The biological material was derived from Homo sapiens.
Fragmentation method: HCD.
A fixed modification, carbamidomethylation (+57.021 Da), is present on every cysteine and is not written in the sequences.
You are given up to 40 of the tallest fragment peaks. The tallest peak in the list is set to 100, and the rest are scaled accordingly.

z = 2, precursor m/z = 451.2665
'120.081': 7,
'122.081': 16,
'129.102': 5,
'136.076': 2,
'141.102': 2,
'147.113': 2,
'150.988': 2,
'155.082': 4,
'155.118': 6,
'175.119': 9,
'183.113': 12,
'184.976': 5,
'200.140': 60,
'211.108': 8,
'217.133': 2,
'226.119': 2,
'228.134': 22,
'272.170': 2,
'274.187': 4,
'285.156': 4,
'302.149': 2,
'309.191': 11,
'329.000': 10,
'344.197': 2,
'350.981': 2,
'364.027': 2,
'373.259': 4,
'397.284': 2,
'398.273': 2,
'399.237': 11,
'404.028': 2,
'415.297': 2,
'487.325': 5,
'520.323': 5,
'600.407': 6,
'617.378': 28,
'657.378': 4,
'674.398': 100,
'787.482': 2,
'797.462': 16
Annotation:
- y1+ +R, 175.119
- y2+ +V, 274.187
- y3+ +V, 373.259
- y4+ +F, 520.323
- y5+ +P, 617.378
- y5++, 309.191
- y6+ +G, 674.398
- y7+ +L, 787.482
- b2+ +NL, 228.134
- b3+ +G, 285.156
- y6-NH3+, 657.378
- b2-NH3+, 211.108
- a2+, 200.140
- GP internal, 155.082
- GPF internal, 302.149
- PFV internal, 344.197
- immonium F, 120.081
Best match: NLGPFVVR
Confidence in the match: very high
PTMs: none; Elemental formula: C42H68N12O10; Calculated mass: 900.5181 Da; Backbone bonds with an ion: 7 of 7; Source protein: Large ribosomal subunit protein uL1m (MRPL1, Q9BYD6); Position in protein: 285-292; Order not shown by the fragments: none